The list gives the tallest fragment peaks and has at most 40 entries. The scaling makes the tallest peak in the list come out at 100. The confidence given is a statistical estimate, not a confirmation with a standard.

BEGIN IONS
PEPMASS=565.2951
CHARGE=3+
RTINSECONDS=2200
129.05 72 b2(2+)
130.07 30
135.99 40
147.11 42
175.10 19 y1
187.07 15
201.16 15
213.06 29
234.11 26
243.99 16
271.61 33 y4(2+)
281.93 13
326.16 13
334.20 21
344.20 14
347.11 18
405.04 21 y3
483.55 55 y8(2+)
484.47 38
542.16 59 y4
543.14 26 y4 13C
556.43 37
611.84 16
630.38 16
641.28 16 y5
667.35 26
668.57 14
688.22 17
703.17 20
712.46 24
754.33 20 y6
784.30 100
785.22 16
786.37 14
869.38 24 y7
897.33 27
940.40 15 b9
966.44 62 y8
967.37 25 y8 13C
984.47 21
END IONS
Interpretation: KQGEEGVPDLVHVMR
Assignment confidence: confident
Modified residues: none
Calculated mass: 1692.8617 Da
Matched intensity: 40%
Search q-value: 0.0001
Order not shown by the fragments: K1-Q2, G3-V7, V13-M14

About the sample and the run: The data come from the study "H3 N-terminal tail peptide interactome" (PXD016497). In terms of species, the sample is from Xenopus laevis. Sample details: material: egg extract; extract: biotinylated H3.3 N-terminal tail peptide pull-down, streptavidin beads. Proteolytic enzyme: trypsin. The instrument was Orbitrap Fusion, and the fragmentation method was HCD. The fragment scans are low resolution (about ±0.5 m/z).